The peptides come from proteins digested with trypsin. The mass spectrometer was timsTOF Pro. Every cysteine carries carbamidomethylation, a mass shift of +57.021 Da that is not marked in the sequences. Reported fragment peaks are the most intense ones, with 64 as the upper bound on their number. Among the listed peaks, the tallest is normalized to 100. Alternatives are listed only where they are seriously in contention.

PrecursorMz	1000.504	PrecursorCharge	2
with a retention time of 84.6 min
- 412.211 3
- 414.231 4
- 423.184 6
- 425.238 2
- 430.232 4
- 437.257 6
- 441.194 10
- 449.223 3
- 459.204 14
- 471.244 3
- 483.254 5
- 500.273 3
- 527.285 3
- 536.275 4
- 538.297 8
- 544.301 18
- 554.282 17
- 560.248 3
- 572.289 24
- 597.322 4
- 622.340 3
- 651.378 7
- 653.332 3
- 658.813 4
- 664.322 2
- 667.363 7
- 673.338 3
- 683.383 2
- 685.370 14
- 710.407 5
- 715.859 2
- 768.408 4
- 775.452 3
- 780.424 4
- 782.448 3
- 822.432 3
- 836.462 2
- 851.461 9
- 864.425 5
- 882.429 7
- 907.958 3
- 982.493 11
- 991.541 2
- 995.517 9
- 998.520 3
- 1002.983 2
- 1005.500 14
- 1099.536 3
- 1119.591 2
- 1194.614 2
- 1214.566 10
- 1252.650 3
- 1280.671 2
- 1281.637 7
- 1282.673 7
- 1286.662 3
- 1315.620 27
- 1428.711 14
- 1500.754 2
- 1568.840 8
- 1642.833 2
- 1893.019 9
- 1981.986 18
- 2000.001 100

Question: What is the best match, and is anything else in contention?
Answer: ELDTLITDTM[Oxidation]AELTVYR
Confidence: near certain, 99%

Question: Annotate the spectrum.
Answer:
ion	m/z
y3+	437.257
b4-H2O+	441.194
b4+	459.204
y4+	538.297
a5+	544.301
b5-H2O+	554.282
b5+	572.289
y5+	651.378
b6-H2O+	667.363
b6+	685.370
b7-H2O+	768.408
y6+	780.424
y7+	851.461
y9+	1099.536
y10+	1214.566
y11+	1315.620
y12+	1428.711
y14+	1642.833

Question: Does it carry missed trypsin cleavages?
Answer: Missed sites: 0.

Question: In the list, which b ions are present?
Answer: b4, b5 and b6.

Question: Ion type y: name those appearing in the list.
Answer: y3, y4, y5, y6, y7, y9, y10, y11, y12 and y14.